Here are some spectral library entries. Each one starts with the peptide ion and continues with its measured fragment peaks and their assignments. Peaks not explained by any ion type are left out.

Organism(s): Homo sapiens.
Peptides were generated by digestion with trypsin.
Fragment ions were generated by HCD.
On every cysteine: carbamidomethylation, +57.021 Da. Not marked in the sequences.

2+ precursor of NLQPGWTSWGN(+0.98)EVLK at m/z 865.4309
1374.672 : 100 "y12"
356.193 : 51 "b3"
200.140 : 48 "a2"
1034.516 : 28 "y9"
228.134 : 27 "b2"
660.357 : 22 "y6"
933.467 : 20 "y8"
687.838 : 19 "y12²⁺"
488.308 : 16 "y4"
742.862 : 14 "y13-H2O²⁺"
846.430 : 13 "y7"
339.167 : 13 "b3-NH3"
159.092 : 12 "imm. W"
603.334 : 9 "y5"
1277.627 : 8 "y11"
147.113 : 8 "y1"
1356.667 : 7 "y12-H2O"
260.198 : 7 "y2"
341.160 : 6 "PGW internal"
338.182 : 5 "b3-H2O"
1220.588 : 5 "y10"
129.102 : 5 "y1-H2O"
442.210 : 4 "PGWT internal"
359.266 : 4 "y3"
244.109 : 4 "GW internal"
242.149 : 2 "LQ internal"
130.086 : 2 "y1-NH3"
696.351 : 2 "b6"
155.081 : 2 "PG internal"
211.108 : 2 "b2-NH3"
229.118 : 2 "EV internal"
470.296 : 2 "y4-H2O"
Confidence: very strong